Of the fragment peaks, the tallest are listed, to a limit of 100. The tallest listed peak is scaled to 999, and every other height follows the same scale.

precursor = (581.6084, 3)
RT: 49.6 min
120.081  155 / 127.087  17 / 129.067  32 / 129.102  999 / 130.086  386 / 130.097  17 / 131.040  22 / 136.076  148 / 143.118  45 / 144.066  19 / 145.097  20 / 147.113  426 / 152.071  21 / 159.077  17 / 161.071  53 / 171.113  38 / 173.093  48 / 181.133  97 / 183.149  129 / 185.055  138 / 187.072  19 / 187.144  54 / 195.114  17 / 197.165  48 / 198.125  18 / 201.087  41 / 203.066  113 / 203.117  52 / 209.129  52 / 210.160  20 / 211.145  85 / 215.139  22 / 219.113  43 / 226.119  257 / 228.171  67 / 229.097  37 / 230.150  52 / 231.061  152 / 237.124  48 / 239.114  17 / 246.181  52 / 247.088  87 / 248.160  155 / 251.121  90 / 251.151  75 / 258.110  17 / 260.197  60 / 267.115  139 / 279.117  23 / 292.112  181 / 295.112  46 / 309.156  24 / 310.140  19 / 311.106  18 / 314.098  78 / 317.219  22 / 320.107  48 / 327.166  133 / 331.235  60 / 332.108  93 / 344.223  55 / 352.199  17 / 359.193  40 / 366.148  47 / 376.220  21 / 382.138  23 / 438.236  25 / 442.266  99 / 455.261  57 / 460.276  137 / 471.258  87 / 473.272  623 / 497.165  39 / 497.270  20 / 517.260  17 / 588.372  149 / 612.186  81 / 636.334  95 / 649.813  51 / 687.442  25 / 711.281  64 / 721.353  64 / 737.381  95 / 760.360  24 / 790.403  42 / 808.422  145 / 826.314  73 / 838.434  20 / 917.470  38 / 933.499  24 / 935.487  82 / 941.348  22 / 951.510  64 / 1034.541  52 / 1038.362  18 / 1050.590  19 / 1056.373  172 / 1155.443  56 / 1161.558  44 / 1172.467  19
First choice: DDTLHEDDDVKEALK
Est. probability: 99%
Mods: none
Chemical formula: C72H115N19O31
Theoretical neutral mass: 1741.8006 Da
Error: +1.6 ppm
Intensity explained: 40%
Bond coverage: 12 of 14
Protein match: Cytochrome b-c1 complex subunit 7 (LOC100219261, B5FZH4)
Organism: Taeniopygia guttata
Observed mass: 1741.803 Da
Order not fixed by the main ion series: E6-D7
Fragment annotation: 129.102 = y1-H2O | 147.113 = y1 | 130.086 = y1-NH3 | 1056.373 = b9 | 231.061 = b2 | 588.372 = y5 | 460.276 = y4 | 203.066 = a2 | 442.266 = y4-H2O | 332.108 = b3 | 314.098 = b3-H2O | 826.314 = b7 | 331.235 = y3 | 260.197 = y2 | 1155.443 = b10 | 344.223 = y6++ | 649.813 = y11++ | 1161.558 = y10 | 497.165 = internal-HEDD | 687.442 = y6 | 382.138 = internal-HED | 941.348 = b8 | 1038.362 = b9-H2O | 352.199 = internal-TLH

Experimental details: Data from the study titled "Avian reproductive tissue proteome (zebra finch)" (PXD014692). The sample was taken from Taeniopygia guttata. Recorded for this sample: run type: fraction series; extract: RIPA buffer protein extract, SDS-PAGE in-gel tryptic digest. Peptides were produced with trypsin as the protease. The instrument in this experiment was Q Exactive; ions were fragmented by HCD.